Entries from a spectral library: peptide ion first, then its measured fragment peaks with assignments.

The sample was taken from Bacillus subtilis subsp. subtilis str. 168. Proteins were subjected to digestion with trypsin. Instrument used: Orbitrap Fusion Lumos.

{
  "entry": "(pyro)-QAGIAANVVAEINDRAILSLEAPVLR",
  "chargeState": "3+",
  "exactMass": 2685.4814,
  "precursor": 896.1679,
  "mz": [175.119, 178.280, 325.187, 353.182, 424.219, 484.324, 495.256, 555.361, 609.298, 669.417, 684.404, 708.367, 783.952, 788.909, 797.489, 807.436, 840.493, 845.450, 869.412, 884.520, 891.494, 892.414, 902.494, 905.016, 940.534, 941.035, 990.068, 997.603, 1033.983, 1039.602, 1096.623, 1097.125, 1124.131, 1132.142, 1159.147, 1159.649, 1167.660, 1217.636, 1218.643, 1577.804],
  "intensity": [8, 48, 57, 59, 66, 17, 29, 26, 9, 10, 39, 62, 9, 14, 9, 17, 21, 15, 8, 26, 6, 8, 14, 9, 43, 58, 100, 24, 7, 29, 55, 85, 9, 60, 9, 16, 65, 7, 7, 7],
  "label": ["y1", "", "a4", "b4", "b5", "y4", "b6", "y5", "b7", "y12++", "y6", "b8", "y14++", "b16++", "y7", "b9", "y15++", "b17++", "", "y8", "", "", "", "y16++", "y17++", "y17++ 13C", "y18++", "y9", "", "y19++", "y20++", "y20++ 13C", "", "y21++", "y22-NH3++", "y22-NH3++ 13C", "y22++", "", "", ""]
}
Assignment confidence: 99%

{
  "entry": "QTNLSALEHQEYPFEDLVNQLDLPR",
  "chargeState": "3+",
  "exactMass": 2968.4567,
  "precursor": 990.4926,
  "mz": [178.282, 230.114, 244.166, 272.172, 385.256, 457.241, 489.198, 500.283, 602.283, 613.367, 699.327, 708.331, 741.426, 778.409, 855.468, 860.442, 951.928, 954.537, 979.484, 984.488, 984.823, 1008.468, 1058.011, 1058.507, 1067.619, 1106.524, 1179.557, 1182.646, 1214.104, 1234.569, 1236.597, 1257.117, 1311.686, 1349.651, 1370.674, 1397.634, 1414.658, 1458.755, 1459.765, 1555.810],
  "intensity": [80, 15, 21, 68, 48, 13, 57, 32, 12, 19, 15, 14, 28, 46, 100, 16, 14, 46, 19, 37, 81, 12, 17, 29, 21, 14, 15, 33, 12, 26, 12, 17, 18, 15, 19, 52, 45, 12, 13, 56],
  "label": ["", "b2", "", "y2", "y3", "b4", "int PFED", "y4", "int PFEDL", "y5", "b12-NH3++", "", "y6", "y13++", "y7", "", "b16++", "y8", "y16-H2O++", "parent-H2O+++", "parent-NH3+++", "b17++", "b18++", "b18++ 13C", "y9", "", "", "y10", "", "b11-NH3", "", "y21++", "y11", "b23++", "y23++", "b12-NH3", "b12", "y12", "y12 13C", "y13"]
}
Assignment confidence: 99%

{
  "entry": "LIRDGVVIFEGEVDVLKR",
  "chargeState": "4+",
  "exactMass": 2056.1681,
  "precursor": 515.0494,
  "mz": [178.280, 178.284, 185.165, 233.165, 249.123, 277.118, 313.703, 363.237, 377.235, 397.884, 416.298, 419.779, 433.777, 435.578, 458.267, 463.182, 468.601, 507.310, 510.545, 522.788, 527.294, 541.309, 555.325, 578.313, 596.322, 611.008, 630.393, 640.378, 648.701, 652.864, 654.393, 702.398, 725.467, 729.461, 753.461, 866.545, 888.625, 915.527, 1044.567, 1191.632],
  "intensity": [17, 6, 6, 3, 5, 7, 9, 9, 10, 18, 3, 5, 11, 12, 34, 3, 7, 3, 4, 31, 3, 3, 3, 4, 100, 5, 9, 7, 3, 38, 36, 7, 6, 7, 62, 13, 3, 8, 3, 3],
  "label": ["", "", "", "", "int FE-CO", "int FE", "", "", "b7++", "y10+++", "y3", "", "b8++", "y11+++", "y8++", "int FEGE", "y12+++", "b9++", "parent-H2O++++", "y9++", "", "", "b5", "", "y10++", "y16+++", "y5", "", "y17+++", "y11++", "b6", "y12++", "a7", "y6", "b7", "b8", "", "y8", "y9", "y10"]
}
Assignment confidence: 99%